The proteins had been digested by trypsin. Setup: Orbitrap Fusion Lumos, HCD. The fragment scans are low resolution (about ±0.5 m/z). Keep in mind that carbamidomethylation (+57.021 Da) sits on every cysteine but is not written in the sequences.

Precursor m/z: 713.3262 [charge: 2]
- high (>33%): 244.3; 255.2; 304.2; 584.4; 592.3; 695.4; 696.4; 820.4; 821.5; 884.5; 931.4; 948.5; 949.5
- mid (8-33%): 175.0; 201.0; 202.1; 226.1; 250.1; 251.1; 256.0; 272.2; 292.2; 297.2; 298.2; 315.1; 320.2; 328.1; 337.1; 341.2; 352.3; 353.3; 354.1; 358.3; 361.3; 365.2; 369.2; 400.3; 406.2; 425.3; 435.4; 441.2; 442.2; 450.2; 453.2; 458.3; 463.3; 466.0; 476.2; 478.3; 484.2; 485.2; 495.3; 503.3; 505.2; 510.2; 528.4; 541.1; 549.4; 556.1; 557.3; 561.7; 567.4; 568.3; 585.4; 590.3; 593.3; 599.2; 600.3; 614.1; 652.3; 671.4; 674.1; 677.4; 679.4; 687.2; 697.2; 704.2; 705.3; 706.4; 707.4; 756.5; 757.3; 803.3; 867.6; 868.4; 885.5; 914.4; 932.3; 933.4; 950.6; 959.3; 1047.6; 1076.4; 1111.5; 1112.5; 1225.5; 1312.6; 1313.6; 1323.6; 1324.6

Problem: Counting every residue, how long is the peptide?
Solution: Its length is 12 residues.

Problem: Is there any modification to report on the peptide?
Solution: Yes, namely oxidation on M9.

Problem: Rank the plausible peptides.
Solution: {"ISNYQNNSM[Oxidation]NPK": "99%"}

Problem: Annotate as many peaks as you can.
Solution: 244.3 [y2]; 297.2 [b3-H2O]; 315.1 [b3]; 341.2 [y3-NH3]; 358.3 [y3]; 450.2 [a4]; 478.3 [b4]; 505.2 [y4]; 592.3 [y5]; 593.3 [y5 iso1]; 706.4 [y6]; 820.4 [y7]; 821.5 [y7 iso1]; 931.4 [y8-NH3]; 932.3 [y8-NH3 iso1]; 948.5 [y8]; 1111.5 [y9]; 1225.5 [y10]; 1312.6 [y11]

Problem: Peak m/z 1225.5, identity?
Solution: At m/z 1225.5: y10, corresponding to the last 10 residues (NYQNNSMNPK), charge 1+.

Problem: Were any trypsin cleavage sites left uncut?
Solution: None were missed.

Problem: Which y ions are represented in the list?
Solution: y2, y3, y4, y5, y6, y7, y8, y9, y10 and y11.